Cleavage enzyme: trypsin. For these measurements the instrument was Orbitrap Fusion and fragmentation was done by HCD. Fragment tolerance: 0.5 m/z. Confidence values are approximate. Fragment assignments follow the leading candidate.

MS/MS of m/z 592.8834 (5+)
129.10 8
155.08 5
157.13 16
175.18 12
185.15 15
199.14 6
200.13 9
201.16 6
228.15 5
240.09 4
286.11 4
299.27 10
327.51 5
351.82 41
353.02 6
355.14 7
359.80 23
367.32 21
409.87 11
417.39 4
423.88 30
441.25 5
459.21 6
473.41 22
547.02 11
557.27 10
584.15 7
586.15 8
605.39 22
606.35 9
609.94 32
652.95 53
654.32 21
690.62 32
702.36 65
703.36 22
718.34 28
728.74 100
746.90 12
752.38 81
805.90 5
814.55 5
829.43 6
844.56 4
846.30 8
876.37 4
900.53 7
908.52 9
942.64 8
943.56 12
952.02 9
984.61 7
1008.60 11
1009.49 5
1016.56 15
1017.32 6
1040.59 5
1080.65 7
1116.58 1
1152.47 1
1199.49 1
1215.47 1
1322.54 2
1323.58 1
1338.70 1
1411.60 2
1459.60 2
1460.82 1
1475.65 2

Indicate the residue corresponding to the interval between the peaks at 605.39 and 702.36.
Difference 96.97, in line with proline (P) (residue mass 97.05).

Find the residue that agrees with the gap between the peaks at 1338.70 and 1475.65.
The observed gap, 136.95, agrees with the residue mass of histidine (H), 137.06.

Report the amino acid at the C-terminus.
R, arginine.

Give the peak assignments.
175.18 [y1 +R], 417.39 [y3 +IE], 605.39 [y5 +GM], 702.36 [y6 +P], 351.82 [y6++], 1008.60 [y17++], 441.25 [b3 +M(ox)RH], 367.32 [b5++ +YE], 846.30 [b6 +I], 423.88 [b6++], 473.41 [b7++ +V], 547.02 [b8++ +F], 1338.70 [b10 +M(ox)V], 1475.65 [b11 +H], 844.56 [b13++ +PD], 908.52 [b14++ +Q], 952.02 [b15++ +S], 1016.56 [b16++ +E], 1080.65 [b17++ +Q], 157.13 [y1-H2O], 1040.59 [y9-H2O], 586.15 [b4-H2O], 829.43 [b6-NH3], 606.35 [y5 isotope], 703.36 [y6 isotope]

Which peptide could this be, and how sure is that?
{"M(ox)RHYEIVFM(ox)VHPDQSEQVPGMIER": "high"}

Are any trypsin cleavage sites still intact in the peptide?
Missed after R2; count 1.

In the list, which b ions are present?
b3, b5, b6, b7, b8, b10, b11, b13, b14, b15, b16 and b17.